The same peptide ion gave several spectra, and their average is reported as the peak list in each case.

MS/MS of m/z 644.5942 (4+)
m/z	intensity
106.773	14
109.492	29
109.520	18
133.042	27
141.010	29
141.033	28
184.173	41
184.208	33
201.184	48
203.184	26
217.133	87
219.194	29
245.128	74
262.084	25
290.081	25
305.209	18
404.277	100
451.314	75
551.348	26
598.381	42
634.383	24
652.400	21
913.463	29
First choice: [+304.2054]-VFTM[+15.9949]NLSAPFIC[+57.0215]EFFK[+304.2054]
Assignment confidence: 0.90
Formula: C107[13C]14H183N25[15N]2O30S2
Monoisotopic mass: 2574.3476 Da
Residues whose order the peaks leave open: M4-N5, L6-F14
Peak annotations:
133.042,imm. C(cam)
305.209,tag ion
404.277,b1
451.314,y1
551.348,b2
598.381,y2
634.383,b3-H2O
652.400,b3
913.463,b5

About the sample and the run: The sample was taken from Arabidopsis thaliana. Fragmented by HCD.